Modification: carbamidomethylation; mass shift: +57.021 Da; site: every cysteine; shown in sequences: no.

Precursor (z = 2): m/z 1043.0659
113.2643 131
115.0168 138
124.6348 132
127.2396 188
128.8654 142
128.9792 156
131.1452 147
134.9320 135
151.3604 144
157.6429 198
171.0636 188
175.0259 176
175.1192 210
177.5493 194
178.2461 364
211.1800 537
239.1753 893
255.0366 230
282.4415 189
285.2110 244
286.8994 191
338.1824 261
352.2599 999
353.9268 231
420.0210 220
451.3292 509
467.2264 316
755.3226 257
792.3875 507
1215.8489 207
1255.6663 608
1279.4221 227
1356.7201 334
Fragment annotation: y1 = 175.1192; y2 = 338.1824; y3 = 467.2264; y6 = 792.3875; b2 = 239.1753; b3 = 352.2599; b4 = 451.3292; y11-CH4SO = 1255.6663; y12-CH4SO = 1356.7201; a2 = 211.1800
Candidate sequences:
1) [+26.0157]-VLLVVDTPAM[+15.9949]LVPLDEYR, 0.40
2) anything else, 0.60

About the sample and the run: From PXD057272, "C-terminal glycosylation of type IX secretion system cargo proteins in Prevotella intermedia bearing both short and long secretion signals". Source species: Prevotella intermedia ATCC 25611 = DSM 20706. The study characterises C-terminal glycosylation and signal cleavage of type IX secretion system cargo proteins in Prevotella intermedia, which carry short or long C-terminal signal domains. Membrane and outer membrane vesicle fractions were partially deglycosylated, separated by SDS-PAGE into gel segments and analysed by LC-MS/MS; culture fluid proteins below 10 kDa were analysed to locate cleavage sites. Sample details: strain: ATCC 25611; medium: brain-heart infusion and tryptic soy broth with hemin, vitamin K and cysteine; time: 24 h growth. The digest was prepared with trypsin. Instrument | Orbitrap Fusion Lumos.